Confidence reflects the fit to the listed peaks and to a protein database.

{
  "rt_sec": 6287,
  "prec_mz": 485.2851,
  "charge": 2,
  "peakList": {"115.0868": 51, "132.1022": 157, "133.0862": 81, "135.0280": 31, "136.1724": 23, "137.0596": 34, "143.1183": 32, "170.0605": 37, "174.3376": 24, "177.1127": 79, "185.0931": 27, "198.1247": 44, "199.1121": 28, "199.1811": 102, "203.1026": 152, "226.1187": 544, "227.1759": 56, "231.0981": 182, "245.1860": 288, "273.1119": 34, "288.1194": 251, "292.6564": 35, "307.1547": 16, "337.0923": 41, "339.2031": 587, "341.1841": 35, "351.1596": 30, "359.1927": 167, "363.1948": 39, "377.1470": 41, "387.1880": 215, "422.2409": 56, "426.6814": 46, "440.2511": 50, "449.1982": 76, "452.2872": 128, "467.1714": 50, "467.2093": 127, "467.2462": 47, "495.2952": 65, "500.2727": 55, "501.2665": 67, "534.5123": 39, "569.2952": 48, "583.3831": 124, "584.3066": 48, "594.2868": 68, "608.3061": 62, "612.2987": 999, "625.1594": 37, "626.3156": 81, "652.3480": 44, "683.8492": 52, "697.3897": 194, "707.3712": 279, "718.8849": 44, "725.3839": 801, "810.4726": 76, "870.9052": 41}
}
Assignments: y1 = 132.1022, int. PQ-CO = 198.1247, a2 = 203.1026, int. PQ = 226.1187, y2-H2O = 227.1759, b2 = 231.0981, y2 = 245.1860, b3 = 288.1194, int. PQL = 339.2031, a4 = 359.1927, b4 = 387.1880, int. PQLL = 452.2872, y5 = 583.3831, a6 = 584.3066, b6-H2O = 594.2868, b6 = 612.2987, a7 = 697.3897, b7-H2O = 707.3712, b7 = 725.3839
Candidates:
1. TEGVPQLLI: secure
Mass error: +1.4 ppm; Matched intensity: 73%; Bond coverage: 6 of 8; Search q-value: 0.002; Organism: Homo sapiens

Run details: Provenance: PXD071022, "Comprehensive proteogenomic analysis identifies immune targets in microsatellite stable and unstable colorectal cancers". Derived from Homo sapiens. Sample details: material: primary tumor tissue (large intestine); clinical group: mucinous adenocarcinoma; extract: HLA class I peptides (W6/32 immunoprecipitation). Note that the peptides were measured with no protease digestion. Run on Orbitrap Ascend.